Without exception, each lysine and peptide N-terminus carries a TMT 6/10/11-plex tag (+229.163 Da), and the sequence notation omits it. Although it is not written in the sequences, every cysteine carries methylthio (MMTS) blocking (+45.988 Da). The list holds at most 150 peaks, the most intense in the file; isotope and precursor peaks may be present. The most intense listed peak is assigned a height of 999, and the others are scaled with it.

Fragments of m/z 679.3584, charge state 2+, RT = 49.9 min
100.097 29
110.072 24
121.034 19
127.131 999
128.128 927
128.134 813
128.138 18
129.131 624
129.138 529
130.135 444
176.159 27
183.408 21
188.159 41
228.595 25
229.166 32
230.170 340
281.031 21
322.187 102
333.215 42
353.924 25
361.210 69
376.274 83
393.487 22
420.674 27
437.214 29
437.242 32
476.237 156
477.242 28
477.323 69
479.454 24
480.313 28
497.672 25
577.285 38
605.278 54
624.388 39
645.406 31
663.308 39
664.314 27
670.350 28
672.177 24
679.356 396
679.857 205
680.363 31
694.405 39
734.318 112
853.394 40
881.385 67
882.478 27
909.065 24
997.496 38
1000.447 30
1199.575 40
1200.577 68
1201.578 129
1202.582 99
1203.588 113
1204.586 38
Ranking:
1. MDEEFTK [99%]
Mods: only the fixed ones | Chemical formula: C54[13C]8H98N10[15N]2O19S | Mass error: +1.6 ppm | Intensity explained: 83% | Bond coverage: 6 of 6 | Source protein: Eukaryotic translation initiation factor 3 subunit C (EIF3C, G1U971) | Protein positions: 451-457 | Protein's organism: Oryctolagus cuniculus | Measured neutral mass: 1356.702 Da
What each peak is: y1 at 376.27, y2 at 477.32, y3 at 624.39, y5 at 882.48, y6 at 997.50, b1 at 361.21, b2 at 476.24, b3 at 605.28, b4 at 734.32, b5 at 881.39, a1 at 333.22, a3 at 577.29, a5 at 853.39, p-H2O++ at 670.35, p++ at 679.36, whole tag at 230.17, reporter at 127.13, reporter at 128.13, reporter at 128.13, reporter at 128.14, reporter at 129.13, reporter at 129.14, reporter at 130.14, b2 isotope at 477.24, p++ isotope at 679.86, p++ 2nd isotope at 680.36

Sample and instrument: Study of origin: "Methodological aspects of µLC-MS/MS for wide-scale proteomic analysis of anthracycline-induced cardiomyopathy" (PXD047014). The origin of the sample is Oryctolagus cuniculus. Sample details: strain: New Zealand White; material: left ventricular myocardium; tmt channels: daunorubicin-treated and saline control, 3 animals each. The enzyme used for digestion was trypsin. Peptides were fragmented with HCD and the spectra were recorded on Q Exactive.